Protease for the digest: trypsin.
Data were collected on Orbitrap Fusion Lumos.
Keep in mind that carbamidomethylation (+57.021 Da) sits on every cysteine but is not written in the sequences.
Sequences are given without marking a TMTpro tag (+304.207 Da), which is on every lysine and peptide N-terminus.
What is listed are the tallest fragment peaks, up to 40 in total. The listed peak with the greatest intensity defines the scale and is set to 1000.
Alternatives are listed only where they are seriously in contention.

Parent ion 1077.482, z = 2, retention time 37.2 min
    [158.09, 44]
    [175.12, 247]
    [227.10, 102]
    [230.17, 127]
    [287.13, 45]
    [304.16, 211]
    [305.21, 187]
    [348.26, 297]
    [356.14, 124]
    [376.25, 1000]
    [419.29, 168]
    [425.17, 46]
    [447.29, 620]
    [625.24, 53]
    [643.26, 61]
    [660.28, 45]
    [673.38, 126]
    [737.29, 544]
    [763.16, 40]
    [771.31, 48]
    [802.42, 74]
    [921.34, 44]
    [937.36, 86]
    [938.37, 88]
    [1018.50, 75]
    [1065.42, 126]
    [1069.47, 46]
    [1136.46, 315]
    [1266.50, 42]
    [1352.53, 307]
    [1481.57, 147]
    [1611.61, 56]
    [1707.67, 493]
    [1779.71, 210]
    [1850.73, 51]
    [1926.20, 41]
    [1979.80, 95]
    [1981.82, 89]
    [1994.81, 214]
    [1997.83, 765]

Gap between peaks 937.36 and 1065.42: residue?
The spacing comes out at 128.06. That corresponds to glutamine (Q), residue mass 128.06.

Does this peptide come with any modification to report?
No reportable modification.

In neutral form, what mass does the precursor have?
2152.949 Da, obtained as 2 × (m/z − 1.00728).

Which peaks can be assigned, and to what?
175.12 is y1; 304.16 is y2; 737.29 is y6; 937.36 is y8; 1065.42 is y9; 1136.46 is y10; 1352.53 is y12; 1481.57 is y13; 1707.67 is y15; 376.25 is b1; 447.29 is b2; 673.38 is b4; 802.42 is b5; 1018.50 is b7; 158.09 is y1-NH3; 287.13 is y2-NH3; 348.26 is a1; 419.29 is a2; 227.10 is PE internal; 356.14 is PEE internal; 643.26 is PEESEA internal; 305.21 is intact tag; 938.37 is y8 13C

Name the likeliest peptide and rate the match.
AAPEESEAQAEGCSEER
Confidence: 99%

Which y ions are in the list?
y1, y2, y6, y8, y9, y10, y12, y13 and y15.

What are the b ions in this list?
b1, b2, b4, b5 and b7.